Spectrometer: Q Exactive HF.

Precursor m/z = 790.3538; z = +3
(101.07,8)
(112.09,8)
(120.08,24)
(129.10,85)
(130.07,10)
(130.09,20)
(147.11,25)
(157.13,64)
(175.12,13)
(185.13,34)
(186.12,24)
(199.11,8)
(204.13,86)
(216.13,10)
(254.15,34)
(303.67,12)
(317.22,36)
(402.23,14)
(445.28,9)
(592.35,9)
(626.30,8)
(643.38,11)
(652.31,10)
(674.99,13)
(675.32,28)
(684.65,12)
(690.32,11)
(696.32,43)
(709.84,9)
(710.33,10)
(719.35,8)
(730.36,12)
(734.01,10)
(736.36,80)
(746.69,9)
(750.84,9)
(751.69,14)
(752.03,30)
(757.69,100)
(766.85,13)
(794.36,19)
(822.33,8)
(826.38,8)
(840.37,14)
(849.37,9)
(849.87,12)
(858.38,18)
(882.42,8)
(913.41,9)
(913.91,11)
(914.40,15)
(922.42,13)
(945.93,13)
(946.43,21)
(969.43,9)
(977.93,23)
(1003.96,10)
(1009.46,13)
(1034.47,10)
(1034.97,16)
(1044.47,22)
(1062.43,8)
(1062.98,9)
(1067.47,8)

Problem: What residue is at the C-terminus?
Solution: The residue is lysine (K).

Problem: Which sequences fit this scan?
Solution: ALS(+79.97)SSKQSSSSRDDNM(+15.99)FQIGK
Certainty: 90%
Not ruled out: ALSS(+79.97)SKQSSSSRDDNM(+15.99)FQIGK, 5%
Too few site-determining ions to place the modification firmly.

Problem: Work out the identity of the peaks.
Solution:
* 101.07 = imm Q
* 112.09 = imm R-NH3
* 120.08 = imm F
* 129.10 = y1-H2O
* 130.09 = y1-NH3
* 147.11 = y1
* 157.13 = a2
* 185.13 = b2
* 186.12 = y2-H2O
* 204.13 = y2
* 216.13 = int SK
* 254.15 = b3-H3PO4
* 317.22 = y3
* 445.28 = y4
* 592.35 = y5
* 652.31 = b13-H3PO4^2+
* 709.84 = b14-H3PO4^2+
* 710.33 = b14-H3PO4^2+ isotope
* 750.84 = y13^2+
* 757.69 = precursor-H3PO4^3+
* 766.85 = b15-H3PO4^2+
* 794.36 = y14^2+
* 826.38 = y15-CH4SO^2+
* 840.37 = b16-H3PO4^2+
* 849.37 = y15-H2O^2+
* 849.87 = y15-NH3^2+
* 858.38 = y15^2+
* 913.91 = b17-H3PO4^2+
* 914.40 = b17-H3PO4^2+ isotope
* 922.42 = y16^2+
* 977.93 = b18-H3PO4^2+
* 1009.46 = y18^2+
* 1034.47 = b19-H3PO4^2+
* 1034.97 = b19-H3PO4^2+ isotope
* 1062.98 = b20-H3PO4^2+

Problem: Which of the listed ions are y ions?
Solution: y1, y2, y3, y4, y5, y13, y14, y15, y16 and y18.